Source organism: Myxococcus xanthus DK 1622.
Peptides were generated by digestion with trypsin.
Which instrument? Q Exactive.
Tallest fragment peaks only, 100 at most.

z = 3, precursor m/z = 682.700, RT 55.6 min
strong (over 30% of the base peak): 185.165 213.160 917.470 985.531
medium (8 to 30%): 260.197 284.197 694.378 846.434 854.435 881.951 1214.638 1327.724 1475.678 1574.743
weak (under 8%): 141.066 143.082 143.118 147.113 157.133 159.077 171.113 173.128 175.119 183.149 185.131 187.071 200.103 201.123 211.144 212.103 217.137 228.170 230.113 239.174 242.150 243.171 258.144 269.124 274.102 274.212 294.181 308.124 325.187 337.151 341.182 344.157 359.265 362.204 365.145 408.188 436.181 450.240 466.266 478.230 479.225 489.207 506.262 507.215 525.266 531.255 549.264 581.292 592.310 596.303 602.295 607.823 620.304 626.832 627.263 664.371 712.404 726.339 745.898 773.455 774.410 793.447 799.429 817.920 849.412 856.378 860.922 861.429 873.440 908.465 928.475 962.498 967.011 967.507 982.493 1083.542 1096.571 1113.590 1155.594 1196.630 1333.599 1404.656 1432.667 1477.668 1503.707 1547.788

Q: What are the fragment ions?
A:
y2 +KL: 260.20
y3 +V: 359.27
y6 +REE: 773.46
y8 +PD: 985.53
y9 +Q: 1113.59
y10 +T: 1214.64
y10++: 607.82
y11 +I: 1327.72
y11++: 664.37
y12++ +Y: 745.90
y13++ +G: 774.41
y14++ +S: 817.92
y15++ +G: 846.43
y16++ +A: 881.95
y17++ +A: 917.47
y18++ +V: 967.01
b2 +LV: 213.16
b3 +A: 284.20
y2-NH3: 243.17
y9-NH3: 1096.57
y10-H2O: 1196.63
y16-NH3++: 873.44
y17-H2O++: 908.47
a2: 185.17
internal AA: 143.08
internal VA-CO: 143.12
internal VA: 171.11
internal AAG: 200.10
internal TQ-H2O: 212.10
internal VK: 228.17
internal TQ: 230.11
internal VAA: 242.15
internal SGY: 308.12
internal GSGY: 365.15
internal YITQ: 506.26
internal PDREEV: 726.34
y18++ isotope: 967.51

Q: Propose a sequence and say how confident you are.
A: LVAAGSGYITQPDREEVKL (firm)

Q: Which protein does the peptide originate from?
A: Suppressor of fused-like domain-containing protein (MXAN_0315, Q1DFH8), residues 210 to 228.

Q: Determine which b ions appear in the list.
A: b2 and b3.

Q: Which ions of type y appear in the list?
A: y2, y3, y6, y8, y9, y10, y11, y12, y13, y14, y15, y16, y17 and y18.